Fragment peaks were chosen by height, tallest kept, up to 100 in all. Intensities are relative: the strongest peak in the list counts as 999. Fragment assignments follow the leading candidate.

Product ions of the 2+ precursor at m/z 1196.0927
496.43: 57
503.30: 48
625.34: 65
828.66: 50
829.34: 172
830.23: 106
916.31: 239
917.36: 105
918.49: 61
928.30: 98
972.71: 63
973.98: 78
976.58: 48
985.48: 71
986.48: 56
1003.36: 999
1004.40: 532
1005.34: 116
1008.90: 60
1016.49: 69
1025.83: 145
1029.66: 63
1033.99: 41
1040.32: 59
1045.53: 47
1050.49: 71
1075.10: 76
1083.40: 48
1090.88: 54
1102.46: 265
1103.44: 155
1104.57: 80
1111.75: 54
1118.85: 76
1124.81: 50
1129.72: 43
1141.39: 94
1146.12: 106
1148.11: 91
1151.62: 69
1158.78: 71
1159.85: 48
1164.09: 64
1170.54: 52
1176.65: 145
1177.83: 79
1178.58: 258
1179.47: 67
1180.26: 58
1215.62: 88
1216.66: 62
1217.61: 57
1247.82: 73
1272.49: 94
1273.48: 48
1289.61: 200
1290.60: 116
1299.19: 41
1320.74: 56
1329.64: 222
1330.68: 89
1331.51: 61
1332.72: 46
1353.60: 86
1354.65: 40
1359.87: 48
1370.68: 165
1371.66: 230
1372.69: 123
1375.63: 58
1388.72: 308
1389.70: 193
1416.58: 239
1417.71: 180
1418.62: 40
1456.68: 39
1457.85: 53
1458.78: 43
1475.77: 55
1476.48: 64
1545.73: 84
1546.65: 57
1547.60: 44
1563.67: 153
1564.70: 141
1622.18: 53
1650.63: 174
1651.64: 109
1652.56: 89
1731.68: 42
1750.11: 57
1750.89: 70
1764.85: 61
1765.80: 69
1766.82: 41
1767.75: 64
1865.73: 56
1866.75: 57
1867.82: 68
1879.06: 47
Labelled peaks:
625.34: y5
829.34: y7
916.31: y8
1003.36: y9
1102.46: y10
1215.62: y11
1329.64: y12
1416.58: y13
1563.67: y14
1650.63: y15
1764.85: y16
1865.73: y17
1176.65: b11
1289.61: b12
1388.72: b13
1475.77: b14
1766.82: b17
1045.53: b10-NH3
1370.68: b13-H2O
1371.66: b13-NH3
1457.85: b14-H2O
1545.73: b15-NH3
830.23: y7 isotope
917.36: y8 isotope
1004.40: y9 isotope
1103.44: y10 isotope
1177.83: b11 isotope
1216.66: y11 isotope
1290.60: b12 isotope
1330.68: y12 isotope
1372.69: b13-NH3 isotope
1389.70: b13 isotope
1417.71: y13 isotope
1564.70: y14 isotope
1651.64: y15 isotope
1765.80: y16 isotope
1866.75: y17 isotope
Proposed sequence: IVELATNSFSNLVSSGFESDFK
Estimated confidence: 99%
Chemical formula: C107H163N25O37
Error: +2.8 ppm
Cleavages seen: 12 of 21
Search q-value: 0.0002

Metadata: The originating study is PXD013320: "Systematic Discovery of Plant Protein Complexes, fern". Sampled organism(s): Ceratopteris richardii. Enzyme used for proteolysis: trypsin. Acquisition was done on Orbitrap Fusion. Fragment tolerance: 0.5 m/z.